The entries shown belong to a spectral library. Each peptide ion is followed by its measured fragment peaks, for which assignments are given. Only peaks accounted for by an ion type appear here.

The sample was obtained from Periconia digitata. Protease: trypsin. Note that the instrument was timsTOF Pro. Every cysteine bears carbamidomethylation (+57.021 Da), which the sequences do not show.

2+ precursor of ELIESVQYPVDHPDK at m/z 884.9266
707.328	12	y12²⁺
763.876	15	y13²⁺
799.417	13	b7
807.395	49	y7
876.427	22	p-NH3²⁺
962.478	22	b8
970.459	15	y8
1098.505	18	y9
1284.606	18	y11
1410.685	11	b12
1768.862	999	p
Probability: 99%

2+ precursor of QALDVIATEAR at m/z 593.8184
296.155	49	b3-NH3
313.183	57	b3
375.193	42	y3
410.200	55	b4-H2O
411.184	207	b4-NH3
428.208	74	b4
476.241	130	y4
494.268	19	y9²⁺
510.252	199	b5-NH3
527.277	98	b5
547.279	601	y5
622.345	23	b6-H2O
623.334	90	b6-NH3
640.351	24	b6
642.352	30	y6-H2O
660.361	999	y6
759.432	445	y7
874.457	643	y8
923.480	29	b9-H2O
987.539	528	y9
1058.579	131	y10
1186.632	364	p
Probability: 99%